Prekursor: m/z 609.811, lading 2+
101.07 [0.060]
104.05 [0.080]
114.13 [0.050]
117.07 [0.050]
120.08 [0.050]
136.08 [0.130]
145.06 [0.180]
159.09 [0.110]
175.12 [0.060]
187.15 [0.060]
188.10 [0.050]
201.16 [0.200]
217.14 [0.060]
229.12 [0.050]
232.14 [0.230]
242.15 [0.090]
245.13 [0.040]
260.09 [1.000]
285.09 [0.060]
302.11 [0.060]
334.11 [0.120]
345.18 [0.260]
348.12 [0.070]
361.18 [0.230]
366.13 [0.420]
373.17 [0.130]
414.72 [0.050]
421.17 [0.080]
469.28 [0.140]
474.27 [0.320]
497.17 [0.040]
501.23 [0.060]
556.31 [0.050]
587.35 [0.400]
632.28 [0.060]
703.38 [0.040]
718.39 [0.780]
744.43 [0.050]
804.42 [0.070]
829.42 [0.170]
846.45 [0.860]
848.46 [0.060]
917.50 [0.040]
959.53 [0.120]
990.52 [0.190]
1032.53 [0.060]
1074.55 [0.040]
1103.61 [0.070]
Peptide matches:
1) SGDIQMLLEGR, 99%
Mods: none
Molecular formula: C50H87N15O18S
Calculated mass: 1217.6074 Da
Share of listed intensity explained: 70%
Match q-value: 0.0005
Measured neutral mass: 1217.607 Da
Order not shown by the fragments: S1-G2
Peak assignments:
101.07 [0.060] Q immonium
104.05 [0.080] M immonium
114.13 [0.050] ?
117.07 [0.050] a2
120.08 [0.050] ?
136.08 [0.130] ?
145.06 [0.180] b2
159.09 [0.110] ?
175.12 [0.060] y1
187.15 [0.060] ?
188.10 [0.050] ?
201.16 [0.200] ?
217.14 [0.060] int(ML-CO)
229.12 [0.050] int(DI)
232.14 [0.230] y2
242.15 [0.090] int(IQ)
245.13 [0.040] int(ML)
260.09 [1.000] b3
285.09 [0.060] ?
302.11 [0.060] ?
334.11 [0.120] ?
345.18 [0.260] a4
348.12 [0.070] ?
361.18 [0.230] y3
366.13 [0.420] ?
373.17 [0.130] b4
414.72 [0.050] y7-H2O²⁺
421.17 [0.080] ?
469.28 [0.140] ?
474.27 [0.320] y4
497.17 [0.040] ?
501.23 [0.060] b5
556.31 [0.050] ?
587.35 [0.400] y5
632.28 [0.060] b6
703.38 [0.040] ?
718.39 [0.780] y6
744.43 [0.050] ?
804.42 [0.070] ?
829.42 [0.170] y7-NH3
846.45 [0.860] y7
848.46 [0.060] ?
917.50 [0.040] ?
959.53 [0.120] y8
990.52 [0.190] ?
1032.53 [0.060] ?
1074.55 [0.040] y9
1103.61 [0.070] ?

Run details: The sample comes from Mus musculus. Sample details: material: brain. Peptides were generated by digestion with trypsin. The experiment used Q Exactive as its mass spectrometer.